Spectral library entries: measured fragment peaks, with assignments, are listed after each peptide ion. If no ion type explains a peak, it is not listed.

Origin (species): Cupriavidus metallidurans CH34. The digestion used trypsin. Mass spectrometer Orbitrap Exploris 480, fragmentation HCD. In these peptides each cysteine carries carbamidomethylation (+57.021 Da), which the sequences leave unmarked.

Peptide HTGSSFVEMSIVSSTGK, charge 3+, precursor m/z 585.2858
159.076/0.056 <int TG>;
173.128/0.241 <int SI-CO>;
185.164/0.081 <int IV-CO>;
186.123/0.095 <y2-H2O>;
187.108/0.085 <y2-NH3>;
191.085/0.048 <int MS-CO>;
201.069/0.080 <int MS-H2O>;
201.123/0.230 <int SI>;
204.134/0.300 <y2>;
213.160/0.063 <int IV>;
219.080/0.070 <int MS>;
229.118/0.140 <int VE>;
239.114/0.226 <b2>;
300.191/0.064 <int SIV>;
305.182/0.300 <y3>;
358.672/0.080 <b7++>;
383.164/0.049 <b4>;
392.214/0.327 <y4>;
423.191/0.057 <b8++>;
452.187/0.200 <b5-H2O>;
461.238/0.077 <y5-H2O>;
470.198/0.210 <b5>;
479.246/0.823 <y5>;
560.304/0.072 <y6-H2O>;
578.314/1.000 <y6>;
589.273/0.184 <a6>;
599.257/0.471 <b6-H2O>;
617.268/0.869 <b6>;
688.341/0.168 <a7>;
691.399/0.306 <y7>;
698.324/0.152 <b7-H2O>;
716.336/0.582 <b7>;
760.423/0.066 <y8-H2O>;
778.431/0.623 <y8>;
817.381/0.079 <a8>;
827.368/0.157 <b8-H2O>;
845.378/0.803 <b8>;
909.471/0.302 <y9>;
976.417/0.069 <b9>;
1020.500/0.076 <y10-H2O>;
1038.515/0.171 <y10>;
1045.440/0.254 <b10-H2O>;
1063.446/0.087 <b10>
Conf.: 99%

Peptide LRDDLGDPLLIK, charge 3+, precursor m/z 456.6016
147.113/0.615 <y1>;
242.186/0.172 <y2-H2O>;
250.625/0.159 <b4++>;
260.198/0.245 <y2>;
292.213/0.388 <y5++>;
324.227/0.411 <int PLL>;
373.282/0.229 <y3>;
500.246/1.000 <b4>;
583.417/0.331 <y5>;
670.356/0.341 <b6>;
785.381/0.321 <b7>
Conf.: 99%

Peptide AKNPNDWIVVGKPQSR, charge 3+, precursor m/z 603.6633
158.091/0.116 <y1-NH3>;
159.090/0.237 <immonium W>;
175.119/0.671 <y1>;
183.113/0.135 <b2-NH3>;
200.139/0.581 <b2>;
244.135/0.217 <y4++>;
314.184/0.266 <b3>;
327.129/0.336 <int PND>;
487.262/0.850 <y4>;
513.207/0.292 <int PNDW>;
615.354/0.130 <y5>;
672.383/1.000 <y6>;
748.397/0.167 <y13++>;
748.902/0.268 <y13++ M+1>;
771.449/0.733 <y7>;
870.514/0.750 <y8>;
983.590/0.261 <y9>
Conf.: 99%

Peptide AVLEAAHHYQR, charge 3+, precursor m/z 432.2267
143.118/1.000 <a2>;
171.113/0.173 <b2>;
175.119/0.259 <y1>;
215.138/0.145 <int LE-CO>;
243.135/0.193 <int LE>;
370.683/0.274 <y5++>;
441.717/0.272 <y7++>;
497.234/0.230 <y8-H2O++>;
562.781/0.206 <y9++>;
563.286/0.259 <y9++ M+1>;
603.292/0.619 <y4>;
740.360/0.265 <y5>;
882.427/0.177 <y7>
Conf.: 99%